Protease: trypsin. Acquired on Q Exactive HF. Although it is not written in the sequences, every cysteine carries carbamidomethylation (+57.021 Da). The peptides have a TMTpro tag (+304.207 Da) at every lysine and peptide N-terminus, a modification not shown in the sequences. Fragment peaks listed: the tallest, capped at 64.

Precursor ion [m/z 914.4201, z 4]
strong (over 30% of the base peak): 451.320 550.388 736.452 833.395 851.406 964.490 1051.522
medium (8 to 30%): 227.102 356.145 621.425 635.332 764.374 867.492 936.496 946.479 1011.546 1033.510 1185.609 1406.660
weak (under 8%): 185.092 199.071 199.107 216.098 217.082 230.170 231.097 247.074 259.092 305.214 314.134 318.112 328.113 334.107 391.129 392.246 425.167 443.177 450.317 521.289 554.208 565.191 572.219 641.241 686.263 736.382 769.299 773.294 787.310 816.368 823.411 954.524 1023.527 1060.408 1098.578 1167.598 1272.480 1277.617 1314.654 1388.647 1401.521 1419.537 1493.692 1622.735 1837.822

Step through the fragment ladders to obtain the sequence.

Converting the precursor at m/z 914.4201 (4+) to neutral mass gives 3653.651 Da.

From a start of water plus a proton (19.018), the y ions read from the C-terminal end:
y1 451.320: +432.302 = K(+304.21)
y2 550.388: +99.068 = V
y3 621.425: +71.037 = A
y4 736.452: +115.027 = D
y5 867.492: +131.040 = M
y6 954.524: +87.032 = S
y7 1011.546: +57.022 = G
y8 1098.578: +87.032 = S
y9 1185.609: +87.031 = S
y10 1314.654: +129.045 = E
The last y ion falls 2340.00 short of MH+, which corresponds to an unassigned stretch

b ions: N-terminus first, starting mass one proton (1.007):
b1 392.246: +391.239 = S with the terminal +304.21
b2 521.289: +129.043 = E
b3 635.332: +114.043 = N
b4 764.374: +129.042 = E
b5 851.406: +87.032 = S
b6 964.490: +113.084 = L/I
b7 1051.522: +87.032 = S
b9 1277.617: +226.095 = tentatively E + P, order unknown
b10 1406.660: +129.043 = E
b11 1493.692: +87.032 = S
b12 1622.735: +129.043 = E
b14 1837.822: +215.087 = tentatively N + T, or Q + S, order unknown

The complement of y 1314.654 lies 503.19 from b 1837.822: an unassigned stretch

That gives SENESLS[226.095 Da]ESE[215.087 Da][503.19 Da]ESSGSMDAVK; these steps do not settle the rest. Read L as L or I.

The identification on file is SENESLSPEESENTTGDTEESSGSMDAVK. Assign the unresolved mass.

226.095 Da is PE, whose residues add up to 226.095.
215.087 Da is NT, whose residues add up to 215.091.
503.19 Da is TGDTE, whose residues add up to 503.186.
Calculated mass 3653.651 Da; observed 3653.651 Da.

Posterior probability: 99%
Fragment assignments: [(1051.522, "b7"), (451.320, "y1"), (550.388, "y2"), (964.490, "b6"), (851.406, "b5"), (736.452, "y4"), (833.395, "b5-18"), (621.425, "y3"), (764.374, "b4"), (1033.510, "b7-18"), (946.479, "b6-18"), (356.145, "int(PEE)"), (867.492, "y5"), (1011.546, "y7"), (635.332, "b3"), (1406.660, "b10"), (227.102, "int(PE)"), (1185.609, "y9"), (936.496, "a6"), (1098.578, "y8"), (1277.617, "b9"), (1023.527, "a7"), (443.177, "int(SPEE)"), (954.524, "y6"), (521.289, "b2"), (686.263, "int(PEESEN)"), (572.219, "int(PEESE)"), (1622.735, "b12"), (1314.654, "y10"), (392.246, "b1"), (199.107, "int(PE-28)"), (823.411, "a5"), (1493.692, "b11"), (305.214, "intact tag"), (247.074, "int(MD)"), (199.071, "int(ES-18)"), (314.134, "int(SPE)"), (216.098, "int(NT)"), (736.382, "a4"), (259.092, "int(EE)"), (334.107, "int(SMD)"), (217.082, "int(ES)"), (1837.822, "b14"), (1388.647, "b10-18"), (318.112, "int(MDA)"), (1167.598, "y9-18"), (391.129, "int(GSMD)"), (231.097, "int(TE)"), (185.092, "int(SP)")]